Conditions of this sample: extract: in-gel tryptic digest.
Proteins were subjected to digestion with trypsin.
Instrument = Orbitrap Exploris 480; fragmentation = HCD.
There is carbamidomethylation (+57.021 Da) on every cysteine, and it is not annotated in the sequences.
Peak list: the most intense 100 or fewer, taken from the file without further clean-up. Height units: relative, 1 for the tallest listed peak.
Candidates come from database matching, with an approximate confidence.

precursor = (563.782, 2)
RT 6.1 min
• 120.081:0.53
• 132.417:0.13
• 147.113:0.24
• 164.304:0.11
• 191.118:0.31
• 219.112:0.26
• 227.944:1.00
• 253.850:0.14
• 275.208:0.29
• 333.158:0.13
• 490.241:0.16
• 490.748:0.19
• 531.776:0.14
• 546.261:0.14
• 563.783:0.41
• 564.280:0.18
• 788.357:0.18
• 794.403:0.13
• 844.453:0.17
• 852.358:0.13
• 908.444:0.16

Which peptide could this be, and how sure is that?
FANEM(+15.99)KDKK
Conf.: firm, 99%

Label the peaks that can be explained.
120.081 (immonium F); 147.113 (y1+); 191.118 (a2+); 219.112 (b2+); 275.208 (y2+); 333.158 (b3+); 490.241 (y8++); 490.748 (y8++ M+1); 563.783 (precursor++); 564.280 (precursor++ M+1); 788.357 (b7-CH4SO+); 794.403 (y6+); 844.453 (y7-CH4SO+); 852.358 (b7+); 908.444 (y7+)